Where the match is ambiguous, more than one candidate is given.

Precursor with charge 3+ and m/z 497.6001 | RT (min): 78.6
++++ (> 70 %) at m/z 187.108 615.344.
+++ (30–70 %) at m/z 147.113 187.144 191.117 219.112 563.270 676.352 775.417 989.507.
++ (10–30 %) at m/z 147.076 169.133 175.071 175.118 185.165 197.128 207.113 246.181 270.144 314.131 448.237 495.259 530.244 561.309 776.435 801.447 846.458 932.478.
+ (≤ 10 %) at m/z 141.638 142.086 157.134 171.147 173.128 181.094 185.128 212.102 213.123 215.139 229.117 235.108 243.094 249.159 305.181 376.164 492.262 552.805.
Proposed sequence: SSLTIGMK(cm)PNVSAK, probability 75%
Peak annotations: 147.11 is y1 +K; 305.18 is y3 +SA; 615.34 is y6 +PNV; 801.45 is y7 +K(cm); 932.48 is y8 +M; 989.51 is y9 +G; 495.26 is y9^2; 175.07 is b2 +SS; 270.14 is b3-H2O; 147.08 is a2

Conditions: Recorded for this sample: organism: Bdellovibrio bacteriovorus; material: cells; extract: whole cell extract; method: Q Exactive, HCD, 120 min gradient. The digest was prepared with trypsin. Fragment ions were generated by HCD.